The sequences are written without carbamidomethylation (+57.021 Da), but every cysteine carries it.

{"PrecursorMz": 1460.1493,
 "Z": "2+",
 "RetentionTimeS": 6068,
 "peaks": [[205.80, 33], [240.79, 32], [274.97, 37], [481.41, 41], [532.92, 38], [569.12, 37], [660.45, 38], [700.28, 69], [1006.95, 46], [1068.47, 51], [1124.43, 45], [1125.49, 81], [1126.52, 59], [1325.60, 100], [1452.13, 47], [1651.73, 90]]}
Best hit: TPEENEPTQLEGGPDSLGFETLENCR
ID confidence: 60%
Other contenders: other (40%)
Measured neutral mass: 2918.284 Da
Ion assignments: 700.28 = b6, 1068.47 = y8, 1125.49 = y9, 1325.60 = b12, 1651.73 = y15

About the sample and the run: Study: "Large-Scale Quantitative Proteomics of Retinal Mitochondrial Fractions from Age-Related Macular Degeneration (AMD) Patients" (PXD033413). The origin of the sample is Homo sapiens. Sample conditions: material: retinal pigment epithelium, organelle-enriched fraction; clinical group: early AMD (Minnesota Grading System stage 2). Enzyme: trypsin. Spectra were acquired on Orbitrap Fusion Lumos.